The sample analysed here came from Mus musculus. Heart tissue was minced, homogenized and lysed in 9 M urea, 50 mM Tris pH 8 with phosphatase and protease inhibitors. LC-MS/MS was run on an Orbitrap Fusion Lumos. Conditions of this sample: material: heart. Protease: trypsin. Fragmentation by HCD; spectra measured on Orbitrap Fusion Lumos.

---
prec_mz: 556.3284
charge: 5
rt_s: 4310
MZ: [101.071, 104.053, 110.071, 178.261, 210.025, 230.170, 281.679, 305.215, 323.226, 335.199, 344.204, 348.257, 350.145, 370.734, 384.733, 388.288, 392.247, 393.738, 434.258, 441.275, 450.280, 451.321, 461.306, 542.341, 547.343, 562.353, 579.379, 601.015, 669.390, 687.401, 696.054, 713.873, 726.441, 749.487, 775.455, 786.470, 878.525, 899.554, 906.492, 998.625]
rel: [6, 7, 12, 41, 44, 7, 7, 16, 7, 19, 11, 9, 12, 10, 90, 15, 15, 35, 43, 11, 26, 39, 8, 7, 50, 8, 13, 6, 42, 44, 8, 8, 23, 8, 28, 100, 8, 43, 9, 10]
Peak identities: 451.321 -> y1 | 579.379 -> y2 | 749.487 -> y4 | 878.525 -> y5 | 434.258 -> b1 | 547.343 -> b2 | 775.455 -> b4 | 906.492 -> b5 | 726.441 -> b7++ | 601.015 -> b10+++ | 696.054 -> b13+++ | 562.353 -> y2-NH3 | 281.679 -> y2-NH3++ | 350.145 -> internal PDH | 101.071 -> immonium Q | 104.053 -> immonium M | 110.071 -> immonium H | 305.215 -> cleaved tag
Proposed peptides: {"[TMTpro]-EIIDMIK[TMTpro]PDHVEGIQK[TMTpro]": "99%"}
Chemical formula: C106[13C]21H212N24[15N]6O35S; Calculated monoisotopic mass: 2776.5979 Da; Share of listed intensity explained: 34%; Cleavages seen: 11 of 15; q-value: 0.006; From protein: Kinectin (Ktn1, Q61595); Protein positions: 253-268; Neutral mass: 2776.606 Da; Residues the ladder does not order: I3-D4, I6-K7, P8-H10